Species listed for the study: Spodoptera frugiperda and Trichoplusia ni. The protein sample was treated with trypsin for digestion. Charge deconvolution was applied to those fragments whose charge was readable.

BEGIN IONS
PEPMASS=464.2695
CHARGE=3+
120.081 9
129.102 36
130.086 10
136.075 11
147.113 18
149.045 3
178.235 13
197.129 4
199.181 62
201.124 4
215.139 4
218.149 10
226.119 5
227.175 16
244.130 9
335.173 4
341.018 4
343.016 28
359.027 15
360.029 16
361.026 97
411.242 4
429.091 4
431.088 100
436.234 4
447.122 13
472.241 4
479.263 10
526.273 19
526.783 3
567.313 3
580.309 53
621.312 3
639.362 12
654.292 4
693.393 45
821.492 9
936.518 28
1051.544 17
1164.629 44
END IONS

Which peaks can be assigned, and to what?
147.113	y1 +K
218.149	y2 +A
479.263	y5 +GGF
580.309	y6 +T
693.393	y7 +I
821.492	y8 +K
411.242	y8++
936.518	y9 +D
1051.544	y10 +D
526.273	y10++
1164.629	y11 +L
639.362	y12++ +I
227.175	b2 +II
129.102	y1-H2O
130.086	y1-NH3
201.124	y2-NH3
199.181	a2
197.129	IT-H2O internal
215.139	IT internal
244.130	DK internal
472.241	LDDK internal
120.081	Imm-F

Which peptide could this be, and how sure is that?
IILDDKITGGFAK (confidence 99%)

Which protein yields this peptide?
Mitochondrial import receptor subunit TOM70 (LOC113497203, A0A7E5VVS0, Trichoplusia ni), residues 227 to 239.

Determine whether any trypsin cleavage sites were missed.
1 in total, after K6.

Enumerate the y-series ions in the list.
y1, y2, y5, y6, y7, y8, y9, y10, y11 and y12.